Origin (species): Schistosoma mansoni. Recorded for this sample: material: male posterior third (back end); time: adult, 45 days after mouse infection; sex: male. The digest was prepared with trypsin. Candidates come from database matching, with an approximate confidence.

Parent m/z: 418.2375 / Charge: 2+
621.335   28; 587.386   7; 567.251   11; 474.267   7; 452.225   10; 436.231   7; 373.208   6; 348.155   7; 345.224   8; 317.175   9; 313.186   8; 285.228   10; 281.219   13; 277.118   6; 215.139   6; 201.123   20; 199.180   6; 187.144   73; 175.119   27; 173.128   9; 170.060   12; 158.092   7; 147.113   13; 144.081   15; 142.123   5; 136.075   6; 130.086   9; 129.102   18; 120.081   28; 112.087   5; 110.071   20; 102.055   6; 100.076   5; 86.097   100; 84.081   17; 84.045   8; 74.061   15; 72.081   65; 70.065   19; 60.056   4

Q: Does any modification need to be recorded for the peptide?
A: None.

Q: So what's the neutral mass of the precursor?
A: (m/z − 1.00728) × 2 = 834.460 Da.

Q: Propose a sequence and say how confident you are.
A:
#1 TIFEAVR, 0.95

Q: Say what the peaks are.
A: imm. V at 72.081, a1 at 74.061, imm. E-H2O at 84.045, imm. L/I at 86.097, imm. E at 102.055, imm. R-NH3 at 112.087, imm. F at 120.081, y1-NH3 at 158.092, y1 at 175.119, a2 at 187.144, b2 at 215.139, internal FE at 277.118, y3 at 345.224, internal FEA at 348.155, y4 at 474.267, y5 at 621.335

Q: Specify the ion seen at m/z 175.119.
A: For m/z 175.119, the assignment is y1: the last residue (R), charge 1+.

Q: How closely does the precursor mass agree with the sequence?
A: The error is +0.6 ppm relative to the theoretical m/z of 418.2373.